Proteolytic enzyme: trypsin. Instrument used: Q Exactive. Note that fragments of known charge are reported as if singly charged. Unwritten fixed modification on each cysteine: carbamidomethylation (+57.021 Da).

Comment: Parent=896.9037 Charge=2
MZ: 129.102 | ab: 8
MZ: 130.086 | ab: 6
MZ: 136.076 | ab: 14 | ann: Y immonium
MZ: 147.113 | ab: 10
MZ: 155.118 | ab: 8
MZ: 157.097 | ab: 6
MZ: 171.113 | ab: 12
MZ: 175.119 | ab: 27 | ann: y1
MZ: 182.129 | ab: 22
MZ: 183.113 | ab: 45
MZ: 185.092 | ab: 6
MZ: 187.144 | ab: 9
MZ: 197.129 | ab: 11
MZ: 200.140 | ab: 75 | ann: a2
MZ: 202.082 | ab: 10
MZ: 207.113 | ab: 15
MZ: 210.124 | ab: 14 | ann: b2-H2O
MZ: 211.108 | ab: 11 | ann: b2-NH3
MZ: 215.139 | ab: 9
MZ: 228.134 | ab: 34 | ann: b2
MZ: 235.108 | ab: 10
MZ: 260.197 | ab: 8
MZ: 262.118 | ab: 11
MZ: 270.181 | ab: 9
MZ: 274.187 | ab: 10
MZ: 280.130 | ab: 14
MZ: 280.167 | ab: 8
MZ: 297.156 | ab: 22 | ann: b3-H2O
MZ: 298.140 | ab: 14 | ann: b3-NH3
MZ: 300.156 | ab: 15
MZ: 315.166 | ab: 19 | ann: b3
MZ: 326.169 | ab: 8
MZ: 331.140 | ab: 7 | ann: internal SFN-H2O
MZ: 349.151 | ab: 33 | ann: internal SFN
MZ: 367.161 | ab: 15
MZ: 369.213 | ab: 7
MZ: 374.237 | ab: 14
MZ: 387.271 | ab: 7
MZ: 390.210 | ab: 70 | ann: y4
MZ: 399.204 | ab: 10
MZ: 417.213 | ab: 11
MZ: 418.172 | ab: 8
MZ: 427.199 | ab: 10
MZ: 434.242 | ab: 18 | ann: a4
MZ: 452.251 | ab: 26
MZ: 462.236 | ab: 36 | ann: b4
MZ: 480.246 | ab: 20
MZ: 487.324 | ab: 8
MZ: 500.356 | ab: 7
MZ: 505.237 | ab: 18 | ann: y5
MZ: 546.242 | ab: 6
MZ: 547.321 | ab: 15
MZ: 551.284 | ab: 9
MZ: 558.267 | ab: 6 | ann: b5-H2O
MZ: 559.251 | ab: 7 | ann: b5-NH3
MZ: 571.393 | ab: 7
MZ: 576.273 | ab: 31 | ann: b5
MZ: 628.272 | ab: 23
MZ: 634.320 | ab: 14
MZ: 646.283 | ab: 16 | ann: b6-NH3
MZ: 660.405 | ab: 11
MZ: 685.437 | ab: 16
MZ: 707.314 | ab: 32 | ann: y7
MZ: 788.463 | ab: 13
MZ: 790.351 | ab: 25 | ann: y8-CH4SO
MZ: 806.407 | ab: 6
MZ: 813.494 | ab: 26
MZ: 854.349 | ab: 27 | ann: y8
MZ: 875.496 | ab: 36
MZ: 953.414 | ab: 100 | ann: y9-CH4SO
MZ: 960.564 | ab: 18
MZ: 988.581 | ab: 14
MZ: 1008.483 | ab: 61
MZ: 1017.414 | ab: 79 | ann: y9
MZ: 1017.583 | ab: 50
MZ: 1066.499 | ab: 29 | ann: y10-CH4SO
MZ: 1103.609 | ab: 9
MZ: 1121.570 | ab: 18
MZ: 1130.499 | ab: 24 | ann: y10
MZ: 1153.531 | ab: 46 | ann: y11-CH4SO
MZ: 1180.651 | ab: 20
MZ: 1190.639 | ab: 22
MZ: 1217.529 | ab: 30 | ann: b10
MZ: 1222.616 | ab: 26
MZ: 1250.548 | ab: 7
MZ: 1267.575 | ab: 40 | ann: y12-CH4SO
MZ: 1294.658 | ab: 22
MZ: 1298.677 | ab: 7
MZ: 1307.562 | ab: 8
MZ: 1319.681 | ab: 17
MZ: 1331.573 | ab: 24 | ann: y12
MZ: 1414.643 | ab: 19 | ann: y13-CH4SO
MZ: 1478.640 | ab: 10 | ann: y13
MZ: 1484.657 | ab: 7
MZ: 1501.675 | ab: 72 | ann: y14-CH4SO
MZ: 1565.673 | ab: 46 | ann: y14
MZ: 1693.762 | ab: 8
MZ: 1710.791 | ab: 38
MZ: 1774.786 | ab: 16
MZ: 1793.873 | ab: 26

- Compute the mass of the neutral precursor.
  With 1.00728 as the proton mass, (m/z − 1.00728) × 2 = 1791.793 Da.

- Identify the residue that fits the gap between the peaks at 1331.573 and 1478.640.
  It works out to 147.067, which fits phenylalanine (F) (residue mass 147.068).

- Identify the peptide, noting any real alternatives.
    QVSFNSIYM(+15.99)MADSGAR (confidence 0.98)

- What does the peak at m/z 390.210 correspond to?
  Identity of m/z 390.210: y4 - the last 4 residues (SGAR), charge 1+.

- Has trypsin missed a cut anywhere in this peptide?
  Zero missed sites.